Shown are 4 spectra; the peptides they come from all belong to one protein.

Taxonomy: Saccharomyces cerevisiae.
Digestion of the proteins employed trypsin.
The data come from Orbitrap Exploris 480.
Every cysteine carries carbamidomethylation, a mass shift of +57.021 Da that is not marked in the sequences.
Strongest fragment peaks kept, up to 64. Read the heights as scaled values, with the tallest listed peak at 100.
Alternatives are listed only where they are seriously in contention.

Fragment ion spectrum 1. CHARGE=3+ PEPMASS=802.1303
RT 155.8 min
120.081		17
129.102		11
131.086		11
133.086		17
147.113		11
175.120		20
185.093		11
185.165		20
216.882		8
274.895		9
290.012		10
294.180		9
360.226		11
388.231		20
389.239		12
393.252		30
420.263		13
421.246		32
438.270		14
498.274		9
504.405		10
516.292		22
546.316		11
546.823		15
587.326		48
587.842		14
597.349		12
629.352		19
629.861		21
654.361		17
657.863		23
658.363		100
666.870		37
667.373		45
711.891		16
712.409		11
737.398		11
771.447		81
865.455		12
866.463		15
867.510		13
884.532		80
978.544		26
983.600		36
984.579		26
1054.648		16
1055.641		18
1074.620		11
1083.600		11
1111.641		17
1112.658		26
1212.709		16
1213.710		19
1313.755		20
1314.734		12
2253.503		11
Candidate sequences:
1. QPLVPIGCLLTTGAVILAAQNVR: 0.99
Identified fragments:
175.120 y1
388.231 y3
420.263 b4-H2O
421.246 b4-NH3
438.270 b4
516.292 y4
587.326 y5
654.361 int. PIGCLL
658.363 y6
771.447 y7
865.455 b8
867.510 y8-NH3
884.532 y8
978.544 b9
983.600 y9
1212.709 y12
1213.710 y12 13C
1313.755 y13

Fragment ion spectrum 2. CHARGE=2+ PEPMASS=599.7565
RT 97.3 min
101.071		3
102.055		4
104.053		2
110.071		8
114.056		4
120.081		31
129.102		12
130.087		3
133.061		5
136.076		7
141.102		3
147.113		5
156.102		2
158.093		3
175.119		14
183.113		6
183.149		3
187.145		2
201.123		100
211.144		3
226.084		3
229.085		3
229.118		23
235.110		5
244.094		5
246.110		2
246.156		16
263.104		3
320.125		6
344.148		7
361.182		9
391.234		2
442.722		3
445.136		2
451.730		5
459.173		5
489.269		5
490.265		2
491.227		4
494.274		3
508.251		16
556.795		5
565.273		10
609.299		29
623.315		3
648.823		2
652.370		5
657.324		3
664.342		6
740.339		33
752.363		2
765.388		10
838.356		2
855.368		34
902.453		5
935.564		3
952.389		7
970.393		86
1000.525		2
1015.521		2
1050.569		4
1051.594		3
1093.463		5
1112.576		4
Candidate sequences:
1. DLDDMTFGER: 0.99
Identified fragments:
102.055 immonium E
104.053 immonium M
120.081 immonium F
158.093 y1-NH3
175.119 y1
201.123 a2
229.118 b2
344.148 b3
361.182 y3
459.173 b4
491.227 y4-NH3
508.251 y4
609.299 y5
740.339 y6
855.368 y7
952.389 y8-H2O
970.393 y8

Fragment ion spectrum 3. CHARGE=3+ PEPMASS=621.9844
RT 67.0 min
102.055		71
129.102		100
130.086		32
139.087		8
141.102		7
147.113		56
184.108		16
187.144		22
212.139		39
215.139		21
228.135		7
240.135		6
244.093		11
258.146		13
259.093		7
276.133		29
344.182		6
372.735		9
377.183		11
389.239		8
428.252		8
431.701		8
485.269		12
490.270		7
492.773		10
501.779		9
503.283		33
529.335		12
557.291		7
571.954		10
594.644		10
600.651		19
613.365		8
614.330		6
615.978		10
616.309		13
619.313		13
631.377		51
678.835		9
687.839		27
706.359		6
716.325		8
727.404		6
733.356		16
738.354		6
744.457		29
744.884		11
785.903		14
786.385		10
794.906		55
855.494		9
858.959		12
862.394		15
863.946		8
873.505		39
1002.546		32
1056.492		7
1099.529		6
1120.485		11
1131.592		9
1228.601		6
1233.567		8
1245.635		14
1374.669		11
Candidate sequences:
1. M(+15.99)KTLENEEEIKNLEK: 0.99
Identified fragments:
102.055 immonium E
129.102 y1-H2O
130.086 y1-NH3
147.113 y1
187.144 int. TL-CO
212.139 b2-CH4SO
215.139 int. TL
228.135 int. NL
244.093 int. EN
258.146 y2-H2O
259.093 int. EE
276.133 b2
344.182 int. TLE
372.735 y6²⁺
377.183 b3
389.239 y3
428.252 y7-H2O²⁺
431.701 b7²⁺
485.269 y4-H2O
490.270 b4
492.773 y8-H2O²⁺
501.779 y8²⁺
503.283 y4
557.291 y9-H2O²⁺
600.651 p-CH4SO³⁺
613.365 y5-H2O
615.978 p-H2O³⁺
616.309 p-NH3³⁺
619.313 b5
631.377 y5
678.835 y11-H2O²⁺
687.839 y11²⁺
716.325 b6-NH3
733.356 b6
738.354 b12²⁺
744.457 y6
785.903 b13-H2O²⁺
786.385 b13-NH3²⁺
794.906 b13²⁺
855.494 y7-H2O
858.959 y14²⁺
862.394 b7
873.505 y7
1002.546 y8
1056.492 b9-CH4SO
1120.485 b9
1131.592 y9
1228.601 y10-NH3
1233.567 b10
1245.635 y10
1374.669 y11

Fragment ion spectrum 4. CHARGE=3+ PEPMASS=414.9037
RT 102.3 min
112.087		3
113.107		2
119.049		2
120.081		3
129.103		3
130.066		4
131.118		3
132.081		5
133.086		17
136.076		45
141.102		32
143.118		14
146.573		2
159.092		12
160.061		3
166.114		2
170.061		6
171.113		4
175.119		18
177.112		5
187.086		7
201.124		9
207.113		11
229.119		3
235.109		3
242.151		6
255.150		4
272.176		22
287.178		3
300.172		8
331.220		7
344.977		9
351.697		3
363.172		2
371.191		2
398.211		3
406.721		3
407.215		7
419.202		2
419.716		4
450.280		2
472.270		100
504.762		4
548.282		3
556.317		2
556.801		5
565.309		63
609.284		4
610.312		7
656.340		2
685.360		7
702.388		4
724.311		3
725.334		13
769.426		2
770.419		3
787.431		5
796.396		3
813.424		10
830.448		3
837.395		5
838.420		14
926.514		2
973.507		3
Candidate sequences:
1. LWIQELERR: 0.99
Identified fragments:
112.087 immonium R-NH3
159.092 immonium W
166.114 y2²⁺
175.119 y1
242.151 int. IQ
272.176 a2
287.178 y4²⁺
300.172 b2
331.220 y2
351.697 y5²⁺
371.191 int. IQE
406.721 y6-H2O²⁺
407.215 y6-NH3²⁺
472.270 y7²⁺
556.317 y4-NH3
556.801 y8-NH3²⁺
565.309 y8²⁺
685.360 y5-NH3
702.388 y5
813.424 y6-NH3
830.448 y6
926.514 y7-NH3

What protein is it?
Respiratory supercomplex factor 1, mitochondrial (RCF1, Q03713).

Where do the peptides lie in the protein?
DLDDMTFGER (14-23), QPLVPIGCLLTTGAVILAAQNVR (31-53), LWIQELERR (109-117), MKTLENEEEIKNLEK (133-147).

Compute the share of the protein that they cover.
57/159 residues (36%).